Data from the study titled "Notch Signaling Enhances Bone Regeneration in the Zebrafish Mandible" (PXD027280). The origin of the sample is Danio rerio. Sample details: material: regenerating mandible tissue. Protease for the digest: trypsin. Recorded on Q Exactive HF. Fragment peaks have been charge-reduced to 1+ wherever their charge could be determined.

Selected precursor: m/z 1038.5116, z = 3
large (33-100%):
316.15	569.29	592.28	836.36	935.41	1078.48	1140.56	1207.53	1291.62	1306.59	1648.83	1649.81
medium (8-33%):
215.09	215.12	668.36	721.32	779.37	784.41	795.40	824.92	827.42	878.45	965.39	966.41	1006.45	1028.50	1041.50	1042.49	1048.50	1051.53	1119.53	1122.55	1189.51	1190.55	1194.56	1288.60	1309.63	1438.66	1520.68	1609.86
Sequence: WLGDQLAEQVPLSGVDVVELEDEGTC[Carbamidomethyl]VR
P(correct): 90%
PTMs: carbamidomethylation on C26; Intensity explained: 50%; Cleavages seen: 11 of 27; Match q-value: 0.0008; Protein match: Pyridoxal-dependent decarboxylase domain-containing protein 1 (pdxdc1, Q66HY8); Residues: 408-435; Species: Danio rerio; Neutral mass: 3112.513 Da
Annotated peaks: 592.28 y5; 721.32 y6; 836.36 y7; 965.39 y8; 1078.48 y9; 1207.53 y10; 1306.59 y11; 1520.68 y13; 784.41 b7; 1041.50 b9; 1140.56 b10; 1189.51 y10-H2O; 1288.60 y11-H2O; 1028.50 y19-NH3^2; 1122.55 b10-H2O; 569.29 int PLSGVD